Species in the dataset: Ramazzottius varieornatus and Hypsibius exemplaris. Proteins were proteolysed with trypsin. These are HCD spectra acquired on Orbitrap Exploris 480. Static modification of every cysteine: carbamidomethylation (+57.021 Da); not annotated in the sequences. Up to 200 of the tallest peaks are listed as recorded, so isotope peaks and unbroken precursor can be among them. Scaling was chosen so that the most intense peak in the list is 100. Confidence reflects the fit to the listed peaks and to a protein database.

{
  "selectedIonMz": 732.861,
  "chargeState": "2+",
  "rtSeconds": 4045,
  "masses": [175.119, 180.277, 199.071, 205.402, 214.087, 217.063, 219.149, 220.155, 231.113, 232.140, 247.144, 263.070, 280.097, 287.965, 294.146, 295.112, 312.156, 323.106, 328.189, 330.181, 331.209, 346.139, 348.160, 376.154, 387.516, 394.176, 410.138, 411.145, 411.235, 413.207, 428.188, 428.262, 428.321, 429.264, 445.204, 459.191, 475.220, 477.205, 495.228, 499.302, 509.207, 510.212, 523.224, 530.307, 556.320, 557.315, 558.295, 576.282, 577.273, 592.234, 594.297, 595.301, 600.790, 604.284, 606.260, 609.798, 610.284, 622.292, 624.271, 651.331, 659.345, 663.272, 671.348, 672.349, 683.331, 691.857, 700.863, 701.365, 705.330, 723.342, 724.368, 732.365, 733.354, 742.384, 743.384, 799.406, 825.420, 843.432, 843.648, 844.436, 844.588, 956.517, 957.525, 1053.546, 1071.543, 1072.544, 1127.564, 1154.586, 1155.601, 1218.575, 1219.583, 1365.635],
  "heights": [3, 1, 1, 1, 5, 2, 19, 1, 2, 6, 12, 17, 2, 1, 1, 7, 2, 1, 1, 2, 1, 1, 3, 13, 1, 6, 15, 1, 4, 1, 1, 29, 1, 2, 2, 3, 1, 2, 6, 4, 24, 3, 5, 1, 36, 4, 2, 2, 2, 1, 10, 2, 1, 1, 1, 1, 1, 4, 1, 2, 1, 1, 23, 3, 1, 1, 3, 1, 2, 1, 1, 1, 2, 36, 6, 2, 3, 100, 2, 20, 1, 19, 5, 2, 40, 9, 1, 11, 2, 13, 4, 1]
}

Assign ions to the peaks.
y1+: 175.12
y2+: 232.14
y3+: 331.21
y4+: 428.26
y5+: 499.30
y6+: 556.32
y7+: 671.35
y8+: 742.38
y9+: 843.43
y10+: 956.52
y11+: 1071.54
y12+: 1218.58
y12++: 609.80
y13+: 1365.64
y13++: 683.33
b2+: 247.14
b3+: 394.18
b4+: 509.21
b5+: 622.29
b6+: 723.34
y4-NH3+: 411.24
y8-H2O+: 724.37
y9-H2O+: 825.42
y12-CH4SO+: 1154.59
y12-H2O++: 600.79
y13-CH4SO++: 651.33
b3-CH4SO+: 330.18
b5-CH4SO+: 558.30
b5-H2O+: 604.28
b6-CH4SO+: 659.35
b6-H2O+: 705.33
a2+: 219.15
a5+: 594.30
parent-CH4SO++: 700.86
internal M(ox)D: 263.07
internal FM(ox): 295.11
internal M(ox)DI: 376.15
internal FM(ox)D: 410.14
internal M(ox)DIT: 477.21
internal FM(ox)DI: 523.22
a2+ iso1: 220.16
internal FM(ox)D iso1: 411.15
y4+ iso1: 429.26
b4+ iso1: 510.21
a5+ iso1: 595.30
y7+ iso1: 672.35
parent-CH4SO++ iso1: 701.37
y8+ iso1: 743.38
y9+ iso1: 844.44
y10+ iso1: 957.53
y11+ iso1: 1072.54
y12+ iso1: 1219.58

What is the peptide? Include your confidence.
#1 VFM(ox)DITADGAPVGR (99%)

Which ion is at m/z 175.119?
The ion y1+ accounts for m/z 175.119: the last residue (R), charge 1+.